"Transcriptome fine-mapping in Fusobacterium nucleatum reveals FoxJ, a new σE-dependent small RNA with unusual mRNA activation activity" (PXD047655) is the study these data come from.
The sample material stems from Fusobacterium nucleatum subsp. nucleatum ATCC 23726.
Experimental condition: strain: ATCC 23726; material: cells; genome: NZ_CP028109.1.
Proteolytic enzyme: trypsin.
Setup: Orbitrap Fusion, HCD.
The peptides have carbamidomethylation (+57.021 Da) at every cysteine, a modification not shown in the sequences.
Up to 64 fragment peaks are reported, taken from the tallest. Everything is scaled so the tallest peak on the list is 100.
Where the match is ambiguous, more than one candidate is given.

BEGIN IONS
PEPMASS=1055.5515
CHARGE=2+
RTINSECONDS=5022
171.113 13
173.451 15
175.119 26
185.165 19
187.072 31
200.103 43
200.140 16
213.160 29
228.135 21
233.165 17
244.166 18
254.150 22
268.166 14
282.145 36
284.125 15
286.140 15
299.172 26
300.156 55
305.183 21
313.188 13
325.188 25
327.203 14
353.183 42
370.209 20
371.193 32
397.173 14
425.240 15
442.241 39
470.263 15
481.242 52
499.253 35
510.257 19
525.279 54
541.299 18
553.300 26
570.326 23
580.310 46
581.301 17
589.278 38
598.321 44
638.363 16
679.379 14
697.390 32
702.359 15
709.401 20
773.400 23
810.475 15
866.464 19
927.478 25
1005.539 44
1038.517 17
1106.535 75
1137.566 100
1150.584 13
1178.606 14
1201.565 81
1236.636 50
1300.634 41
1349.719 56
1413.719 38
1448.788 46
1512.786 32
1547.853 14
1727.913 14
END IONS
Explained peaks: 305.18: y3 | 442.24: y4 | 589.28: y5 | 702.36: y6 | 773.40: y7 | 1201.57: y11 | 1300.63: y12 | 1413.72: y13 | 1512.79: y14 | 187.07: b2 | 300.16: b3 | 371.19: b4 | 499.25: b5 | 598.32: b6 | 697.39: b7 | 810.48: b8 | 200.14: y2-H2O | 525.28: y5-CH4SO | 638.36: y6-CH4SO | 709.40: y7-CH4SO | 1137.57: y11-CH4SO | 1236.64: y12-CH4SO | 1349.72: y13-CH4SO | 1448.79: y14-CH4SO | 1547.85: y15-CH4SO | 282.15: b3-H2O | 353.18: b4-H2O | 481.24: b5-H2O | 580.31: b6-H2O | 679.38: b7-H2O | 570.33: a6 | 171.11: int GL | 185.17: int VL-CO | 200.10: int AQ | 213.16: int VL | 228.14: int QV | 299.17: int AQV | 313.19: int LAQ | 327.20: int QVV | 370.21: int GLAQ
Shortlist: {"EGLAQVVLVGNQEAIM(+15.99)HSAK": "confident, 99%"}
Modified residues: oxidation on M16 | Error: -0.2 ppm | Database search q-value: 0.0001 | Protein: Phosphate acetyltransferase (pta, D5RD20) | Organism: Fusobacterium nucleatum | Residues the ladder does not order: E1-G2, G10-E13, S18-K20